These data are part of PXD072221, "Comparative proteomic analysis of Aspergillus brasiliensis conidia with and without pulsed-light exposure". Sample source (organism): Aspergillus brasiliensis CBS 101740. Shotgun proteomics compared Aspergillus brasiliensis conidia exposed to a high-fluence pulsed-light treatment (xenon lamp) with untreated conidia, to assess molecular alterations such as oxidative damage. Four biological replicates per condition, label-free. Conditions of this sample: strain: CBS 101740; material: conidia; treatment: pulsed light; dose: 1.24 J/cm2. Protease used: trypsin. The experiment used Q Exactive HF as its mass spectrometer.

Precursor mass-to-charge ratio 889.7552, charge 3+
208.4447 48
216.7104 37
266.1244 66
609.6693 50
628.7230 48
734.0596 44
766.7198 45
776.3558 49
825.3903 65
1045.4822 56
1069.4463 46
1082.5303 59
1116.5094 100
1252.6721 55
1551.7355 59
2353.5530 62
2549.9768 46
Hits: {"HQGLASSSYNAPGQSTAGPHSSNVANK": "60%"}
Neutral mass: 2666.244 Da
Ion assignments:
mz,ion
1551.7355,y16
266.1244,b2
1045.4822,b10
1116.5094,b11